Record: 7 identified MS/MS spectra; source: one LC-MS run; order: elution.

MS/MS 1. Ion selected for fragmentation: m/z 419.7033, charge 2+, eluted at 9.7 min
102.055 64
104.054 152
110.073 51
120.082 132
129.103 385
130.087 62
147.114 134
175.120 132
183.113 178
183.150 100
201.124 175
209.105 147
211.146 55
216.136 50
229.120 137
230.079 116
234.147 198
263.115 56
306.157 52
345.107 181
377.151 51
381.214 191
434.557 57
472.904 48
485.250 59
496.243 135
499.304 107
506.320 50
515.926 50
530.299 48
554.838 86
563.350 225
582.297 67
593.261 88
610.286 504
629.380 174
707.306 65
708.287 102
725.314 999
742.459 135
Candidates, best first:
* LDNDFSK | 0.99
Elemental formula: C36H55N9O14
Matched intensity: 64%
Protein match: L-erythro-3,5-diaminohexanoate dehydrogenase (DEACI_2072, A0A8S0XBM3)
Order taken from the database: none
Fragment annotation: 120.08 = Imm-F; 129.10 = y1-18; 130.09 = y1-17; 147.11 = y1; 201.12 = a2; 216.14 = y2-18; 229.12 = b2; 230.08 = internal DN; 234.15 = y2; 345.11 = internal DND; 377.15 = internal NDF; 381.21 = y3; 496.24 = y4; 593.26 = y5-17; 610.29 = y5; 707.31 = y6-18; 708.29 = y6-17; 725.31 = y6

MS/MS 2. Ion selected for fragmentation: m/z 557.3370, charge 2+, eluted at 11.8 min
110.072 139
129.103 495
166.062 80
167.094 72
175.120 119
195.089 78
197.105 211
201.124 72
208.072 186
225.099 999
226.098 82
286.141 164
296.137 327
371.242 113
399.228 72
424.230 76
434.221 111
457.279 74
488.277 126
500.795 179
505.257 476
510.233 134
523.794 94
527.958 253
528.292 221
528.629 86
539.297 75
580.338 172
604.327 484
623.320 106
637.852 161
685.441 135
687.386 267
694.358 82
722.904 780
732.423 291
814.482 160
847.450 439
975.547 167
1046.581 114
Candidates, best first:
* ISVESKVPVR | 0.90
Elemental formula: C49H88N14O15
Matched intensity: 11%
Protein match: Malate dehydrogenase (Oxaloacetate-decarboxylating) (DEACI_2825, A0A8S0XCG2)
Order taken from the database: S5-V7, P8-V9
Fragment annotation: 175.12 = y1; 201.12 = b2; 371.24 = y3; 399.23 = y7-17^2+; 457.28 = y8^2+; 500.80 = y9^2+; 685.44 = y6; 814.48 = y7
Likely co-fragmented peptide: SHAVDLAKDKVAMQR [z=3] - 225.10 = b2; 296.14 = b3; 434.22 = y3; 505.26 = y4; 510.23 = b5; 604.33 = y5; 623.32 = b6; 694.36 = b7; 732.42 = y6; 847.45 = y7; 975.55 = y8; 1046.58 = y9

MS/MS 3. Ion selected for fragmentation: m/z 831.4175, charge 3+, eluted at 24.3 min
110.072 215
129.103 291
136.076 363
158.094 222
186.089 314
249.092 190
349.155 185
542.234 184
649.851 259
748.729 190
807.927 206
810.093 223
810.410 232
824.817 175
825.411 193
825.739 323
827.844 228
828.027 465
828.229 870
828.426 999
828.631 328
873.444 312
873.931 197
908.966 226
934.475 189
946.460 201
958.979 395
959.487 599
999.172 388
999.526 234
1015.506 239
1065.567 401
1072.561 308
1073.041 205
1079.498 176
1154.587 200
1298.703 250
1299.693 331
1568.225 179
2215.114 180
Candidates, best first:
* NAYNITAMSVEPEDFHKEIRK | 0.90
Elemental formula: C109H170N30O35S
Matched intensity: 33%
Protein match: L-threonine 3-dehydrogenase, mitochondrial (DEACI_1360, A0A8S0XVZ4)
Order taken from the database: N1-A2, N4-I5, T6-E11, P12-K21
Fragment annotation: 110.07 = Imm-H; 129.10 = y1-18; 136.08 = Imm-Y; 158.09 = a2; 186.09 = b2; 349.16 = b3; 649.85 = y10^2+; 825.41 = prec-18^3+; 825.74 = prec-17^3+; 958.98 = y16^2+; 959.49 = y16^2+ 13C; 1072.56 = y18^2+; 1298.70 = y10

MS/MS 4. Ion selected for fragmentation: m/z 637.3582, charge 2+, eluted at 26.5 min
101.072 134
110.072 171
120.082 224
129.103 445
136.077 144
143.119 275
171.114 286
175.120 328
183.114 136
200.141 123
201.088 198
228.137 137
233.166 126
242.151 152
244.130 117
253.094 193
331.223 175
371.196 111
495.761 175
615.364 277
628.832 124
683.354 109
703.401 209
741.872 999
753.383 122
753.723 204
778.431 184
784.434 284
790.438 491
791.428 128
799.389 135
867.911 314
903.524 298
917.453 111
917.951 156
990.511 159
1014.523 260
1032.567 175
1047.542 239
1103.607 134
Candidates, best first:
* GLAELSSLEVQK | 0.90
Elemental formula: C55H96N14O20
Matched intensity: 31%
Protein match: Glutamate 5-kinase (proB, A0A8S0WYT8)
Order taken from the database: G1-L2, S7-K12
Fragment annotation: 101.07 = Imm-Q; 129.10 = y1-18; 143.12 = a2; 171.11 = b2; 242.15 = b3; 371.20 = b4; 703.40 = y6; 790.44 = y7; 903.52 = y8; 1032.57 = y9; 1103.61 = y10

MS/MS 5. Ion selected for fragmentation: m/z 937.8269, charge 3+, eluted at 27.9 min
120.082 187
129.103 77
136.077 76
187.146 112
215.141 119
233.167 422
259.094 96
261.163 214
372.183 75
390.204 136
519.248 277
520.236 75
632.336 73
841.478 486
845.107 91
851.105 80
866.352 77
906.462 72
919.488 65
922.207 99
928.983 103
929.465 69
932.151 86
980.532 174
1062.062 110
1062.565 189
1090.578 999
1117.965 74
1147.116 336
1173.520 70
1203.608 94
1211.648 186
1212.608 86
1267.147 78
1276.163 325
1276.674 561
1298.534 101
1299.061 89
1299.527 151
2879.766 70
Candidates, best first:
* FIEEIGYYDPTKRPEVLKIDEEK | 0.90
Elemental formula: C129H199N29O41
Matched intensity: 78%
Protein match: Small ribosomal subunit protein bS16 (rpsP, A0A8S0Y430)
Order taken from the database: F1-I2, Y8-D9, P10-I19, D20-K23
Fragment annotation: 120.08 = Imm-F; 129.10 = y1-18; 136.08 = Imm-Y; 233.17 = a2; 259.09 = internal EE; 261.16 = b2; 372.18 = internal IEE; 390.20 = b3; 519.25 = b4; 520.24 = y4; 632.34 = b5; 841.48 = y14^2+; 851.11 = y21^3+; 932.15 = prec-17^3+; 980.53 = y16^2+; 1062.06 = y17^2+; 1062.57 = y17^2+ 13C; 1090.58 = y18^2+; 1147.12 = y19^2+; 1211.65 = y20^2+; 1267.15 = y21-18^2+; 1276.16 = y21^2+; 1276.67 = y21^2+ 13C

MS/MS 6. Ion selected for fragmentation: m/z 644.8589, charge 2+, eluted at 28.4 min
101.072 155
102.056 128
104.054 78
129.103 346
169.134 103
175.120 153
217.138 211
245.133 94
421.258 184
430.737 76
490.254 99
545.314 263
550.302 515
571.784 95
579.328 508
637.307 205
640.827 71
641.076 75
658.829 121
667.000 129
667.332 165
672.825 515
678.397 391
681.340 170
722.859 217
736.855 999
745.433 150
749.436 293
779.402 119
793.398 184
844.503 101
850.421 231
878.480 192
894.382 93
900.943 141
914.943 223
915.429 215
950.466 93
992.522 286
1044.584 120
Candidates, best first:
* IMEAVSIPVMAK | 0.90
Elemental formula: C57H101N13O16S2
Matched intensity: 18%
Protein match: Pyridoxal 5'-phosphate synthase subunit PdxS (pdxS, A0A8S0XAI0)
Order taken from the database: I1-M2, E3-A4, S6-I7, P8-K12
Fragment annotation: 102.06 = Imm-E; 104.05 = Imm-M; 129.10 = y1-18; 217.14 = a2; 245.13 = b2; 545.31 = y5; 745.43 = y7; 844.50 = y8; 1044.58 = y10
Likely co-fragmented peptide: PIRPDERDYMAQINEAKEFVR [z=4] - 175.12 = y1; 421.26 = y3; 550.30 = y4; 579.33 = b5; 678.40 = y5; 749.44 = y6; 878.48 = y7; 992.52 = y8

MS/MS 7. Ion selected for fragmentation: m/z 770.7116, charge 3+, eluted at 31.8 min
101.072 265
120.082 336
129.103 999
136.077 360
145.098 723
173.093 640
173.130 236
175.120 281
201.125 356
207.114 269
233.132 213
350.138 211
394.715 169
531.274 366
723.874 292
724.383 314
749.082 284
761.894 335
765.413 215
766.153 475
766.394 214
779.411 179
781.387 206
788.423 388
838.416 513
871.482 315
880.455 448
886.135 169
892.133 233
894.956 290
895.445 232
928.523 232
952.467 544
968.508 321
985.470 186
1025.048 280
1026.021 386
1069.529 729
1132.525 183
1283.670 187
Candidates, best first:
* TASFDLNDYGFAKTYGSSPIR | 0.99
Elemental formula: C104H152N26O34
Matched intensity: 44%
Protein match: Dihydroprymidine dehydrogenase domain II, 4Fe-4S cluster (DEACI_4127, A0A8S0WRH5)
Order taken from the database: T1-A2, S3-F4, G10-K13, Y15-I20
Fragment annotation: 120.08 = Imm-F; 136.08 = Imm-Y; 145.10 = a2; 173.09 = b2; 175.12 = y1; 350.14 = internal SFD; 723.87 = y13^2+; 779.41 = y7; 781.39 = y14^2+; 838.42 = y15^2+; 880.46 = y8; 894.96 = y16^2+; 952.47 = y17^2+; 1069.53 = y19^2+; 1283.67 = y12

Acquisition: Sample species: Acididesulfobacillus acetoxydans. Conditions of this sample: strain: DSM 29876; material: cells; medium: anoxic basal medium with glycerol and yeast extract; time: mid-exponential phase; treatment: sulfate as electron acceptor (20 mM sulfate). The proteins had been digested by trypsin. Measured on Orbitrap Exploris 480 (HCD).